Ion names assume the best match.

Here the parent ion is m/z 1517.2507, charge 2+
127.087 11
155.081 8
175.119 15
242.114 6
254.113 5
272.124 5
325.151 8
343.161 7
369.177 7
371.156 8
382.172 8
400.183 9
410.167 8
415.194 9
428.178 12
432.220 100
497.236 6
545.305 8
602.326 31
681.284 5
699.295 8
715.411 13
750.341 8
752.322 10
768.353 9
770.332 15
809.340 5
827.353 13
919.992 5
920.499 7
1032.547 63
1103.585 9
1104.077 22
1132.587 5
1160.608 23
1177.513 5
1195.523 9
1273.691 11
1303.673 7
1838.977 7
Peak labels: y1 = 175.119; y4 = 432.220; y5 = 545.305; y6 = 602.326; y7 = 715.411; y10 = 1032.547; y11 = 1103.585; y12 = 1160.608; y13 = 1273.691; y19 = 1838.977; y19^2+ = 919.992; y23^2+ = 1104.077; y24^2+ = 1132.587; y28^2+ = 1303.673; b2 = 155.081; b3 = 242.114; b5 = 428.178; b8 = 699.295; b9 = 770.332; b10 = 827.353; b14 = 1195.523; y4-17 = 415.194; b5-18 = 410.167; b8-18 = 681.284; b9-18 = 752.322; b10-18 = 809.340; b14-18 = 1177.513; a2 = 127.087; a5 = 400.183; P[Oxidation]GT-18 internal = 254.113; P[Oxidation]GT internal = 272.124; GPP[Oxidation]G internal = 325.151; P[Oxidation]GTA internal = 343.161; PP[Oxidation]GT internal = 369.177; PSGE internal = 371.156; P[Oxidation]GTAGP internal = 497.236; y19^2+ isotope = 920.499
ID: GPSGEP[Oxidation]GTAGPP[Oxidation]GTP[Oxidation]GPQGLLGAP[Oxidation]GFLGLP[Oxidation]GSR, probability 0.65
Measured neutral mass: 3032.487 Da

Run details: 5 mg bone samples digested by eFASP; LC-MS/MS on U3000 RSLC nano-HPLC coupled to Orbitrap Q Exactive Plus. Recorded for this sample: material: ancient bone (Pleistocene); extract: eFASP tryptic digest. Proteolytic enzyme: trypsin. These spectra were measured on Q Exactive Plus.